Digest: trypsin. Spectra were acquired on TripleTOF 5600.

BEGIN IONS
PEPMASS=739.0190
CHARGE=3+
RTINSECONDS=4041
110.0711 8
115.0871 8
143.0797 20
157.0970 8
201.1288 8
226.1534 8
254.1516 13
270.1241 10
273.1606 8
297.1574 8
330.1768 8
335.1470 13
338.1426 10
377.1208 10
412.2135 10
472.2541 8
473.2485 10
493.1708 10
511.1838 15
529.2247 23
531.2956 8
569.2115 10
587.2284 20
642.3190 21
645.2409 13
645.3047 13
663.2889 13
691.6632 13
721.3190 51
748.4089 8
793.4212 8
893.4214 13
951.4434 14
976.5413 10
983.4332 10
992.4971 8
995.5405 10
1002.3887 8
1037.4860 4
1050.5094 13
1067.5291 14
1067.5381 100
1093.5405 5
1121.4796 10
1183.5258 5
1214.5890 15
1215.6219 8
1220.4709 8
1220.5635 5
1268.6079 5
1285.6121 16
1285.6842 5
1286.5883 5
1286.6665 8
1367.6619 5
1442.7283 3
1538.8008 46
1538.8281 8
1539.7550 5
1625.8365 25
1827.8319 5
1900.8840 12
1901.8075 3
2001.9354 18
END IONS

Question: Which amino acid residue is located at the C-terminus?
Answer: Arginine, symbol R.

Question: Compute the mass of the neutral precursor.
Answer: (m/z − 1.00728) × 3 = 2214.035 Da.

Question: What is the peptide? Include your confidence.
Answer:
* AAATDC[Carbamidomethyl]SPGVAFPTNLLGHC[Carbamidomethyl]R (99%)

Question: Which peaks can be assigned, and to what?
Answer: immonium H (110.07); a2 (115.09); b2 (143.08); internal-GV (157.10); internal-PGV (254.15); b4-18 (297.16); y2 (335.15); internal-PGVAF (472.25); y4 (529.22); y5 (642.32); y16^2 (893.42); b11-18 (983.43); y9-17 (1050.51); y9 (1067.54); y10 (1214.59); y11-17 (1268.61); y12-17 (1367.66); y14 (1538.80); y15 (1625.84); y17 (1900.88); y18 (2001.94)

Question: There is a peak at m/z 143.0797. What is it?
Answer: The peak at m/z 143.0797 comes from b2, that is, the first 2 residues (AA), charge 1+.

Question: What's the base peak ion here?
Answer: Ion: y9. m/z: 1067.5381. Corresponds to the last 9 residues (PTNLLGHCR), charge 1+.